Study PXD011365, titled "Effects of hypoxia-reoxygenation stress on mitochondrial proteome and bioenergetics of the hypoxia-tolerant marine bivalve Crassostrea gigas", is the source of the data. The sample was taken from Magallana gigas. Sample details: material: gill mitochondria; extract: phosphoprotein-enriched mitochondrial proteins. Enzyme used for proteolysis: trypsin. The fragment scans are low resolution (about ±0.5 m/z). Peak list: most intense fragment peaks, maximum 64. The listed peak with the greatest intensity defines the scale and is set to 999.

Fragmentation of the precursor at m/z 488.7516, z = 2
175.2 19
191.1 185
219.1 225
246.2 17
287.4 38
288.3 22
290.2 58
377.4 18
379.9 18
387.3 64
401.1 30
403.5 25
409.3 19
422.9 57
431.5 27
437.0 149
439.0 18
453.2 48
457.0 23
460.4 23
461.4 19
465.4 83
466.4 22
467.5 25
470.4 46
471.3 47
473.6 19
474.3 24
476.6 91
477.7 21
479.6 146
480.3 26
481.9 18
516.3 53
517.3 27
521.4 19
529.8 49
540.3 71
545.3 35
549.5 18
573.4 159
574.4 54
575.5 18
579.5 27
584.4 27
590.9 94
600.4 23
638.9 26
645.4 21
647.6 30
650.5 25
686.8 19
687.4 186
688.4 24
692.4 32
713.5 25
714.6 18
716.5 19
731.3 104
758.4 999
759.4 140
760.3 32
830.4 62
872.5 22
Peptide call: AFAFYMVK [secure]
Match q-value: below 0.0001
Precursor neutral mass: 975.489 Da
Order taken from the database: A1-F2
Interpreted peaks:
* 758.4 = y6
* 219.1 = b2
* 687.4 = y5
* 191.1 = a2
* 479.6 = prec-H2O^2
* 759.4 = y6 13C
* 731.3 = b6
* 540.3 = y4
* 830.4 = b7
* 290.2 = b3
* 688.4 = y5 13C
* 600.4 = b5
* 246.2 = y2